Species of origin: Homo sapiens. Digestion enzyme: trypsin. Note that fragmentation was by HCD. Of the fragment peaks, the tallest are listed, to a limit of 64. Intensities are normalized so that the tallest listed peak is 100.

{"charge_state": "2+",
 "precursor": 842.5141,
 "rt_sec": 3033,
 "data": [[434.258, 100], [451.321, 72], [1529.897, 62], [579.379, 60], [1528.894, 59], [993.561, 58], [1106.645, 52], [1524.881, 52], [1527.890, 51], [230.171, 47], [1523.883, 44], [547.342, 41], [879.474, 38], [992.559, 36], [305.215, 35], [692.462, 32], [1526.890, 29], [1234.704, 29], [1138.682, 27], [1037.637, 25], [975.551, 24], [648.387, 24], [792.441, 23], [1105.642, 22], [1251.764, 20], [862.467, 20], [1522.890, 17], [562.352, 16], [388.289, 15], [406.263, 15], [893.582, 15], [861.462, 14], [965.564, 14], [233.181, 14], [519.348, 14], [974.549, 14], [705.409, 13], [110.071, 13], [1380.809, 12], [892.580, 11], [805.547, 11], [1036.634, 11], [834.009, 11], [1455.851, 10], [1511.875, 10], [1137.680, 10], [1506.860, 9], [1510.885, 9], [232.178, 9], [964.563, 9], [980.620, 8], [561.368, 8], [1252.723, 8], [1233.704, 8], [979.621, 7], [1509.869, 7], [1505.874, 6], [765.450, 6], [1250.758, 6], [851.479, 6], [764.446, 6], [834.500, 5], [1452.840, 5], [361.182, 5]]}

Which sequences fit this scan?
(tmtpro)-EITGSSLIQK(tmtpro) (99%)

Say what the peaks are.
cleaved tag at 305.215 | a(1) at 406.263 | b(1) at 434.258 | y(1) at 451.321 | a(2) at 519.348 | b(2) at 547.342 | y(2)-H2O at 561.368 | y(2)-NH3 at 562.352 | y(2) at 579.379 | b(3) at 648.387 | y(3) at 692.462 | b(4) at 705.409 | a(5) at 764.446 | b(5) at 792.441 | y(4) at 805.547 | a(6) at 851.479 | b(6)-H2O at 861.462 | b(6) at 879.474 | y(5) at 892.580 | a(7) at 964.563 | b(7)-H2O at 974.549 | b(7) at 992.559 | y(7) at 1036.634 | b(8) at 1105.642 | y(8) at 1137.680 | b(9) at 1233.704 | y(9) at 1250.758

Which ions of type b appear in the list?
b1, b2, b3, b4, b5, b6, b7, b8 and b9.